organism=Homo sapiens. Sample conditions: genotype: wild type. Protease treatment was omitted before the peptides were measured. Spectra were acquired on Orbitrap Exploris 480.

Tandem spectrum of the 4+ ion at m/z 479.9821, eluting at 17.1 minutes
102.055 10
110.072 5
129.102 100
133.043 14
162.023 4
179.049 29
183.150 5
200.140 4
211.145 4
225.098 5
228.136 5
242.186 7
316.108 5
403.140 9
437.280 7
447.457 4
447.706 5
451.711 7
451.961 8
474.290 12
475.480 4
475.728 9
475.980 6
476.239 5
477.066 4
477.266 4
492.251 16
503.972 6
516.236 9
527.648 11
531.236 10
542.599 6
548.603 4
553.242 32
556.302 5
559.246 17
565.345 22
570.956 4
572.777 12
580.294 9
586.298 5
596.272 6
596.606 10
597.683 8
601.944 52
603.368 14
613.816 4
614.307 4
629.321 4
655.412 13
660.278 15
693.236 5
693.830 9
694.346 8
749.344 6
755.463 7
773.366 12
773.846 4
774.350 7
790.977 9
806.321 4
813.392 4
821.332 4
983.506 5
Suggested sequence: LKEC[+57.0215]C[+57.0215]DKPLLEKSHC[+57.0215]
Estimated confidence: 99%
Elemental formula: C79H133N23O26S3
Calculated monoisotopic mass: 1915.8954 Da
Mass error: +2.0 ppm
Matched intensity: 45%
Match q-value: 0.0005
Protein match: Albumin (ALB, P02769)
Residues: 298-312
Protein's organism: Bos taurus
Precursor neutral mass: 1915.899 Da
Peak labels:
- 102.055: imm. E
- 110.072: imm. H
- 133.043: imm. C(cam)
- 179.049: y1
- 242.186: b2
- 316.108: y2
- 403.140: y3
- 451.711: y14++++
- 451.961: y14++++ M+1
- 475.480: precursor-H2O++++
- 475.728: precursor-NH3++++
- 475.980: precursor-NH3++++ M+1
- 492.251: y8++
- 516.236: b8++
- 531.236: y4
- 556.302: y9++
- 559.246: y13+++
- 572.777: b9++
- 580.294: b14+++
- 601.944: y14+++
- 613.816: y10++
- 629.321: b10++
- 660.278: y5
- 773.366: y6
- 773.846: y12++
- 774.350: y12++ M+1
- 806.321: b6
- 983.506: y8